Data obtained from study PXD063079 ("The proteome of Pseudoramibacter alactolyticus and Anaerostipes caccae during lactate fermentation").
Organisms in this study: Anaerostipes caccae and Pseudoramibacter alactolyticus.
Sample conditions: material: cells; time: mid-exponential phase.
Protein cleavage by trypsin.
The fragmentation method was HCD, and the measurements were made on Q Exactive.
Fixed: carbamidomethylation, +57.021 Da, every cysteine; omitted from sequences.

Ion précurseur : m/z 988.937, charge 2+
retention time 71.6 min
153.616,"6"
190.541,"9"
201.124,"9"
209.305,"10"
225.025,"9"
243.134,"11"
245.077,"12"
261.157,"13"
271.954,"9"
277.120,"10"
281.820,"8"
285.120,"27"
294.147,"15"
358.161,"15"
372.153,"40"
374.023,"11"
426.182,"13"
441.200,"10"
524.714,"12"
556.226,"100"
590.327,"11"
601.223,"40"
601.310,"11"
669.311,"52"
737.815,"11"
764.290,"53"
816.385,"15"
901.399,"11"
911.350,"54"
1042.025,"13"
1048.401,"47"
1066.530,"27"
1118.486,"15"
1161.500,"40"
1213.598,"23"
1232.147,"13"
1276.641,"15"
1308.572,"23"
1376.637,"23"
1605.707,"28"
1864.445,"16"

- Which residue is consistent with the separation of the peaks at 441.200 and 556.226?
  The residue mass of aspartate (D) is 115.027, which matches the gap of 115.026.

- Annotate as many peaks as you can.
  y2+ +HE (285.120) | y3+ +S (372.153) | y6+ +GGD (601.223) | y7+ +Y (764.290) | y8+ +F (911.350) | y9+ +H (1048.401) | y9++ (524.714) | y10+ +L (1161.500) | y11+ +F (1308.572) | b4+ (441.200) | b5+ +D (556.226) | b6+ +L (669.311) | b7+ +F (816.385) | b9+ +LH (1066.530) | b10+ +F (1213.598) | b11+ +Y (1376.637) | b14+ +GGD (1605.707) | b3-H2O+ (294.147) | int(SL) (201.124) | int(LE) (243.134) | int(ED) (245.077) | int(LED) (358.161)

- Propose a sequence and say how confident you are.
  [Gln->pyro-Glu]-QSLEDLFLHFYGGDSHE, probability 99%

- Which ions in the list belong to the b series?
  b4, b5, b6, b7, b9, b10, b11 and b14.

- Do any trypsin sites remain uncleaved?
  The peptide contains none.